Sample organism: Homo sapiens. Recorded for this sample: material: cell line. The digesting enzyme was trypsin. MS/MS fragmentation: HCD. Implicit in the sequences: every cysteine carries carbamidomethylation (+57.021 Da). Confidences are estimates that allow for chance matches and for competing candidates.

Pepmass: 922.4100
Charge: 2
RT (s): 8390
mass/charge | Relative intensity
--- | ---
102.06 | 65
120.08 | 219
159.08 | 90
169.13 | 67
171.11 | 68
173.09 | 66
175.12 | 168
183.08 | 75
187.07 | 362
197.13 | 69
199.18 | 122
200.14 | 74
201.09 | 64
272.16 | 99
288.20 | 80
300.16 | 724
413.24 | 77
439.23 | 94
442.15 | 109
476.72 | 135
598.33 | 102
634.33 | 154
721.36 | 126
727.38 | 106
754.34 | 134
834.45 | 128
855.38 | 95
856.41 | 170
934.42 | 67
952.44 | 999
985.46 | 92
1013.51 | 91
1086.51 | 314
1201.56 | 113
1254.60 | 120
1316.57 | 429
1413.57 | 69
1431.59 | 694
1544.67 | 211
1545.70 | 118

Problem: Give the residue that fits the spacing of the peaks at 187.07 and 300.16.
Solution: The step is 113.09; leucine or isoleucine (L/I) has residue mass 113.08 and matches it.

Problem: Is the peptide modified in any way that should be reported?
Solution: Yes. On the peptide: deamidation on N6.

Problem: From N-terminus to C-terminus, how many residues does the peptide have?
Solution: 15 residues in total.

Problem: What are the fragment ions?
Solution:
102.06 immonium E
120.08 immonium F
159.08 a2
175.12 y1
187.07 b2
272.16 a3
288.20 y2
300.16 b3
413.24 b4
598.33 y4
727.38 y5
856.41 y6
985.46 y7
1086.51 y8
1316.57 y10
1413.57 y11-18
1431.59 y11
1544.67 y12

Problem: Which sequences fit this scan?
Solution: GEIIDN(deam)DTEEEFYLR (prob. 90%)

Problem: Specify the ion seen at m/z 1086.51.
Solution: m/z 1086.51 is due to y8, that is, the last 8 residues (TEEEFYLR), charge 1+.

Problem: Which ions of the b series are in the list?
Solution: b2, b3 and b4.